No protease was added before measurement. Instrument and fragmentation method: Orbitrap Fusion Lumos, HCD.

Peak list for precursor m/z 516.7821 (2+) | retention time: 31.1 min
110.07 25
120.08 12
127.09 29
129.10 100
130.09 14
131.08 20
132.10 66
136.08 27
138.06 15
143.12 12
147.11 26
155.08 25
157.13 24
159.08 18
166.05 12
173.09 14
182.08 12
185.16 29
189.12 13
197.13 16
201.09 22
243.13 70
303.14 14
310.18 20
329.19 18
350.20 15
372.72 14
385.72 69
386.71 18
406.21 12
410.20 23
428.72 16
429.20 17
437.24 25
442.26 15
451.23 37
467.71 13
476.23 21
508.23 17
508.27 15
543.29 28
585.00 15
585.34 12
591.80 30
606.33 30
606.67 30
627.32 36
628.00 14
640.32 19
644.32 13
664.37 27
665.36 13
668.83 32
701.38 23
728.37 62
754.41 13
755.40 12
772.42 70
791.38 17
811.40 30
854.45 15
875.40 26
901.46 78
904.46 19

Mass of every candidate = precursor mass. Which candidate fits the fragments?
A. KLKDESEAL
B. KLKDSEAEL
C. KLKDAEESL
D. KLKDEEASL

Result: B, KLKDSEAEL.

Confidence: near certain, 99%
Labelled peaks: y1 +L 132.10, y7 791.38, y8 +L 904.46, b6 701.38, b7 +A 772.42, b7^2 386.71, b8 +E 901.46, b8^2 451.23, y2-H2O 243.13, b7-H2O 754.41, b7-NH3 755.40, prec-NH3^2 508.27